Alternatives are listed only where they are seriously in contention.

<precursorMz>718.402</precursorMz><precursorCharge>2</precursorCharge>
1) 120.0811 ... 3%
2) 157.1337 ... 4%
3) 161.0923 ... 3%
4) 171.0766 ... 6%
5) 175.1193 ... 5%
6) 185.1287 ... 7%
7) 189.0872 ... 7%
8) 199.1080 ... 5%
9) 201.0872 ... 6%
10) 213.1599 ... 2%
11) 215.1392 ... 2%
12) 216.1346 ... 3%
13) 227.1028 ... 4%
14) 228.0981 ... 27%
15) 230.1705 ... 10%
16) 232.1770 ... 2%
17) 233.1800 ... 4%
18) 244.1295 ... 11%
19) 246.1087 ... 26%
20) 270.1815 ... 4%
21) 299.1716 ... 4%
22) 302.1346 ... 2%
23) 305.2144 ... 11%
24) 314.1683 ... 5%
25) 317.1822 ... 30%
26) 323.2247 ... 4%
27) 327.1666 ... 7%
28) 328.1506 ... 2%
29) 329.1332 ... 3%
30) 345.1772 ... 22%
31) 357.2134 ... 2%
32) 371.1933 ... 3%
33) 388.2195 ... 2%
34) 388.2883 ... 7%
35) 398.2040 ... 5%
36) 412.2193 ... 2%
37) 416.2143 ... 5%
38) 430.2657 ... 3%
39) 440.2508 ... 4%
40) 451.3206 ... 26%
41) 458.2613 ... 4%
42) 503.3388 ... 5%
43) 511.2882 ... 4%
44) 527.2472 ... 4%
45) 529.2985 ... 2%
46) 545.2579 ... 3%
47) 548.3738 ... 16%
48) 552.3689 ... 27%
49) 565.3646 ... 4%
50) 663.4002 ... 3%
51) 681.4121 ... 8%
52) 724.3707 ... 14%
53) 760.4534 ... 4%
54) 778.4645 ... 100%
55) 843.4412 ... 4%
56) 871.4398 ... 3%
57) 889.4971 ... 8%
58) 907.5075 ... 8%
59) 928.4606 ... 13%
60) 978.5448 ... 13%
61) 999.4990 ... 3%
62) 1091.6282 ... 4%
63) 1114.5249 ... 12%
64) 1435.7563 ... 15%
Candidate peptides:
1) TSGVIAEPETK(+304.21), probability 0.99
Modifications: a TMTpro tag on K11; Elemental formula: C56[13C]7H107N13[15N]2O22; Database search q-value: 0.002; From protein: Protein phosphatase Mn(2+)-dependent 1K (PPM1K, Q8N3J5); Taxon: Homo sapiens
Interpreted peaks: 451.3206 is y1, 552.3689 is y2, 681.4121 is y3, 778.4645 is y4, 907.5075 is y5, 978.5448 is y6, 1091.6282 is y7, 189.0872 is b2, 246.1087 is b3, 345.1772 is b4, 458.2613 is b5, 529.2985 is b6, 663.4002 is y3-H2O, 760.4534 is y4-H2O, 889.4971 is y5-H2O, 171.0766 is b2-H2O, 228.0981 is b3-H2O, 327.1666 is b4-H2O, 440.2508 is b5-H2O, 511.2882 is b6-H2O, 161.0923 is a2, 317.1822 is a4, 430.2657 is a5, 157.1337 is internal IA-CO, 185.1287 is internal IA, 199.1080 is internal EP-CO, 201.0872 is internal AE, 213.1599 is internal VI, 227.1028 is internal EP, 244.1295 is internal SGV, 270.1815 is internal GVI, 328.1506 is internal PET, 357.2134 is internal SGVI, 305.2144 is tag ion

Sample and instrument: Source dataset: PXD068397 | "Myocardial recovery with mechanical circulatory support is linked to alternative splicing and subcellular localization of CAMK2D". Source organism: Homo sapiens. Digested with trypsin. MS instrument: Q Exactive HF-X. Fragments with a clear isotope pattern were recalculated as singly charged ions.